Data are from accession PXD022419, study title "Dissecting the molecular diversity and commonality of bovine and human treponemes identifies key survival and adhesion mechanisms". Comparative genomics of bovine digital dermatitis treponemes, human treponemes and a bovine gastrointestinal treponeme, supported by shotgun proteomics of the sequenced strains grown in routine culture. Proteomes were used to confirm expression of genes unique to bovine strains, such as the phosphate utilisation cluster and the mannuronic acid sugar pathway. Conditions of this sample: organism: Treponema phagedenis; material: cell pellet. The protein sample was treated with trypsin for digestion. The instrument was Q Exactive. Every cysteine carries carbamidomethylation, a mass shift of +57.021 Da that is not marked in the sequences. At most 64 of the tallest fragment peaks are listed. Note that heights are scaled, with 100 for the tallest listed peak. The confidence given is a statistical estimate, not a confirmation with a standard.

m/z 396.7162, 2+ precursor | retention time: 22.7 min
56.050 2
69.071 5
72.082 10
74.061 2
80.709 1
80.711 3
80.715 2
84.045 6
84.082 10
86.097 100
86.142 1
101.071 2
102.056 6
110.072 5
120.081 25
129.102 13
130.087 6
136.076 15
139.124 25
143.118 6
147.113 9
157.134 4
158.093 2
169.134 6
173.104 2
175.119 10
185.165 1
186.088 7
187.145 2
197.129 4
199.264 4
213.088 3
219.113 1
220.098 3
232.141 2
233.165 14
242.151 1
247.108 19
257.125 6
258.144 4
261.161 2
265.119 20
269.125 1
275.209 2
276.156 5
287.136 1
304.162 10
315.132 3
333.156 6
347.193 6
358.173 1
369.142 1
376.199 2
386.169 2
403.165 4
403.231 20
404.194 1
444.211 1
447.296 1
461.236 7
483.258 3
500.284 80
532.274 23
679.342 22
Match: IFANAEK - 99%
Calculated monoisotopic mass: 791.4178 Da; Intensity explained: 48%; Cleavages seen: 6 of 6; Protein: Chaperone protein ClpB (clpB, A0AAE6ITN5); Observed mass: 791.418 Da; Residues whose order the peaks leave open: none
Fragment annotation: 86.097 = immonium L/I | 120.081 = immonium F | 532.274 = y5 | 679.342 = y6 | 233.165 = a2 | 129.102 = y1-H2O | 84.082 = immonium K-NH3 | 147.113 = y1 | 461.236 = y4 | 130.087 = y1-NH3 | 257.125 = internal-ANA | 102.056 = immonium E | 333.156 = internal-FAN | 84.045 = immonium E-H2O | 347.193 = y3 | 276.156 = y2 | 258.144 = y2-H2O | 315.132 = internal-NAE | 386.169 = internal-ANAE | 261.161 = b2 | 404.194 = internal-FANA | 444.211 = y4-NH3